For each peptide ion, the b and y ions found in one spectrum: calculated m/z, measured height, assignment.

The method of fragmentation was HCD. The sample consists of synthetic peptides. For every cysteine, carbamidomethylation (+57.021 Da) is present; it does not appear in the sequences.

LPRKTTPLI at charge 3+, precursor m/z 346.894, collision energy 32
132.10/1.00 y1, 211.14/0.14 b2, 245.19/0.05 y2, 349.22/0.23 b6^2+, 367.25/0.15 b3,
397.75/0.15 b7^2+, 454.29/0.03 b8^2+, 463.30/0.02 y8^2+, 495.34/0.08 b4, 596.39/0.06 b5,
697.44/0.38 b6, 794.49/0.31 b7

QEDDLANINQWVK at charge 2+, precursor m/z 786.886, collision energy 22
147.11/0.43 y1, 246.18/0.24 y2, 258.11/0.36 b2, 373.14/0.09 b3, 432.26/0.33 y3,
486.77/0.01 y8^2+, 488.16/0.18 b4, 543.31/0.06 y9^2+, 560.32/0.19 y4, 600.82/0.02 y10^2+,
601.25/0.26 b5, 658.34/0.03 y11^2+, 672.28/0.21 b6, 674.36/0.90 y5, 722.86/0.03 y12^2+,
899.41/0.11 b8, 901.49/1.00 y7, 972.53/0.98 y8, 1013.45/0.02 b9, 1085.61/0.18 y9,
1141.51/0.04 b10, 1200.64/0.11 y10, 1315.66/0.31 y11, 1327.59/0.04 b11, 1426.66/0.06 b12,
1444.71/0.03 y12

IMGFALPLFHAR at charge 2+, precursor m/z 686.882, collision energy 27
175.12/0.02 y1, 245.13/0.13 b2, 246.16/0.02 y2, 302.15/0.11 b3, 370.71/0.05 y6^2+,
383.21/0.04 y3, 427.26/0.02 y7^2+, 449.22/0.03 b4, 462.77/0.01 y8^2+, 520.26/0.18 b5,
530.28/0.03 y4, 536.31/0.03 y9^2+, 564.82/0.10 y10^2+, 630.34/0.11 y11^2+, 633.34/0.06 b6,
643.37/0.02 y5, 730.40/0.01 b7, 740.42/1.00 y6, 853.50/0.23 y7, 924.54/0.28 y8,
1071.61/0.06 y9, 1128.63/0.42 y10, 1198.64/0.01 b11, 1259.67/0.05 y11

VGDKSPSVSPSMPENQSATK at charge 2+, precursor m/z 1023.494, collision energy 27
248.16/0.08 y2, 400.22/0.53 b4, 406.23/0.09 y4, 487.25/1.00 b5, 648.33/0.10 y6,
671.34/0.07 b7, 770.40/0.63 b8, 780.37/0.07 y15^2+, 823.89/0.08 y16^2+, 857.44/0.58 b9,
874.43/0.67 y8, 887.94/0.25 y17^2+, 945.45/0.07 y18^2+, 950.44/0.07 b19^2+, 973.96/0.10 y19^2+,
1005.47/0.16 y9, 1092.50/0.06 y10, 1172.56/0.38 b12, 1189.55/0.75 y11, 1276.58/0.86 y12,
1375.65/0.09 y13, 1398.66/0.06 b14, 1462.68/0.06 y14, 1559.74/0.92 y15, 1646.77/0.25 y16

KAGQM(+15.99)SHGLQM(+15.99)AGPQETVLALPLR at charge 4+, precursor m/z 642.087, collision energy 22
175.12/0.01 y1, 193.13/0.01 y3^2+, 249.67/0.02 y4^2+, 341.73/0.11 y6^2+, 385.26/0.33 y3,
391.27/0.03 y7^2+, 441.79/0.01 y8^2+, 443.87/0.02 b13^3+, 498.34/0.36 y4, 506.31/0.01 y9^2+,
518.91/0.09 b15^3+, 527.76/0.02 b10^2+, 561.92/0.24 b16^3+, 569.38/0.67 y5, 595.61/0.30 b17^3+,
601.28/0.02 b11^2+, 618.87/0.01 y11^2+, 619.29/0.02 b6, 628.63/0.11 b18^3+, 636.79/0.05 b12^2+,
665.31/0.20 b13^2+, 666.32/0.22 b19^3+, 682.46/1.00 y6, 690.00/0.09 b20^3+, 713.83/0.02 b14^2+,
727.70/0.01 b21^3+, 727.71/0.01 y20^3+, 777.86/0.15 b15^2+, 781.53/0.10 y7, 842.38/0.14 b16^2+,
882.58/0.04 y8, 892.91/0.20 b17^2+, 942.44/0.23 b18^2+, 998.98/0.01 b19^2+, 1011.62/0.02 y9,
1034.50/0.04 b20^2+

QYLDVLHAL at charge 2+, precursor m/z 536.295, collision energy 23
132.10/0.10 y1, 203.14/0.08 y2, 292.13/0.29 b2, 340.20/0.27 y3, 390.73/0.28 y7^2+,
405.21/0.14 b3, 435.23/0.04 b7^2+, 453.28/0.48 y4, 470.75/0.11 b8^2+, 552.35/0.50 y5,
667.38/1.00 y6, 780.46/0.62 y7, 869.45/0.04 b7, 940.49/0.03 b8, 943.52/0.07 y8

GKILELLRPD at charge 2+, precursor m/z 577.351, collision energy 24
134.04/0.03 y1, 186.12/0.93 b2, 231.10/0.77 y2, 299.21/0.51 b3, 387.20/0.40 y3,
412.29/0.35 b4, 428.25/0.04 y7^2+, 462.31/0.51 b8^2+, 484.79/0.04 y8^2+, 500.28/0.35 y4,
510.83/0.03 b9^2+, 541.33/0.22 b5, 613.37/0.41 y5, 654.42/0.19 b6, 742.41/0.67 y6,
767.50/0.16 b7, 855.49/1.00 y7, 923.60/0.51 b8, 968.58/0.74 y8

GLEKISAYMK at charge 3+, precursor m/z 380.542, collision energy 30
147.11/0.57 y1, 171.11/0.32 b2, 278.15/0.64 y2, 300.16/0.01 b3, 420.74/0.14 y7^2+,
428.25/0.02 b4, 441.22/0.42 y3, 485.26/0.07 y8^2+, 512.25/0.28 y4, 541.33/0.08 b5,
599.29/1.00 y5, 628.37/0.04 b6, 699.40/0.02 b7, 712.37/0.80 y6, 840.46/0.05 y7

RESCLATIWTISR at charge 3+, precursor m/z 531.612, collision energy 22
175.12/0.06 y1, 262.15/0.06 y2, 323.65/0.06 b5^2+, 331.68/0.17 y5^2+, 359.17/0.08 b6^2+,
373.18/0.03 b3, 375.24/0.15 y3, 388.23/0.07 y6^2+, 409.69/0.16 b7^2+, 438.75/0.03 y7^2+,
474.27/0.04 y8^2+, 476.28/0.38 y4, 533.21/0.10 b4, 559.28/0.04 b9^2+, 646.30/0.18 b5,
654.34/0.04 y11^2+, 662.36/1.00 y5, 717.33/0.21 b6, 775.45/0.14 y6, 818.38/0.24 b7,
876.49/0.13 y7, 931.47/0.24 b8

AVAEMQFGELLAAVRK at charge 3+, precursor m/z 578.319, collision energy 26
147.11/0.01 y1, 171.11/0.19 b2, 242.15/0.05 b3, 303.21/0.01 y2, 329.22/0.01 y6^2+,
371.19/0.02 b4, 385.77/0.01 y7^2+, 402.28/0.01 y3, 473.32/0.02 y4, 478.80/0.02 y9^2+,
502.23/0.01 b5, 544.36/0.05 y5, 552.33/0.05 y10^2+, 616.36/0.09 y11^2+, 630.29/0.01 b6,
657.44/0.03 y6, 681.88/0.25 y12^2+, 746.40/0.18 y13^2+, 770.52/0.02 y7, 781.92/1.00 y14^2+,
831.46/0.01 y15^2+, 899.57/0.01 y8, 956.59/0.05 y9, 963.42/0.01 b9, 1076.51/0.01 b10,
1103.66/0.04 y10, 1231.72/0.01 y11